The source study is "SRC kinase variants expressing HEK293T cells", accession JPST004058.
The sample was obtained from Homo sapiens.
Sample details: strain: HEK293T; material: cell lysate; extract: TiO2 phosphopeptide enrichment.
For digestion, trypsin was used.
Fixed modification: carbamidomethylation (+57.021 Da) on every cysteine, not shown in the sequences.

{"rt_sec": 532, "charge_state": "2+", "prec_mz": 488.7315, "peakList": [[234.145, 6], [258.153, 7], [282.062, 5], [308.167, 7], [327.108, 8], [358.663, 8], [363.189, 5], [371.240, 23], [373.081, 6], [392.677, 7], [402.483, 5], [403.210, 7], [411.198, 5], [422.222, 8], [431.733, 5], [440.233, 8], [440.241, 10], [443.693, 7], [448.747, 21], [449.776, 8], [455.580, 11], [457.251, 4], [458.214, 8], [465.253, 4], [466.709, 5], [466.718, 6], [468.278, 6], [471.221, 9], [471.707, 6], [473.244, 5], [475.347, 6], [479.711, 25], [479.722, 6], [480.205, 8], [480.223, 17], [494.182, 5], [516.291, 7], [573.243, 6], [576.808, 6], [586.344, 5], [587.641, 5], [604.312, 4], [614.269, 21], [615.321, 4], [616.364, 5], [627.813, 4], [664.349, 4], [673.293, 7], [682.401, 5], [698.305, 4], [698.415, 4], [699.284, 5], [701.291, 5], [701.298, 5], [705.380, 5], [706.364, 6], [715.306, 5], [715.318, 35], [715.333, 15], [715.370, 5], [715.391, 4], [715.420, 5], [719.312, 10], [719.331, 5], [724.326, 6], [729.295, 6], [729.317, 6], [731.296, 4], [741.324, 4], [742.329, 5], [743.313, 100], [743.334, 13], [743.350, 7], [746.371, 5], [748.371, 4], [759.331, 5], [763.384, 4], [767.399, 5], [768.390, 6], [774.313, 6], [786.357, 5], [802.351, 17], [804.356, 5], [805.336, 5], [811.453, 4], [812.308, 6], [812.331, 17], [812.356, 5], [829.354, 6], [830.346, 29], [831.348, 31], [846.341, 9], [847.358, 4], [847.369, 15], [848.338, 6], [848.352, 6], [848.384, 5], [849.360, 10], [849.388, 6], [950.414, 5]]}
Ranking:
#1 TRIY(ph)ESK (confidence 40%)
#2 RTIY(ph)ESK (confidence 20%)
#3 something unlisted (confidence 40%)
The evidence is split between these peptides.
Annotation for the first candidate:
ion	m/z
y2	234.145
b2	258.153
y3	363.189
b3	371.240
prec-H2O++	479.722
b4	614.269
y5-H2O	701.291
a5	715.318
b5	743.313
a6	802.351
b6-H2O	812.331
b6	830.346
b6 isotope	831.348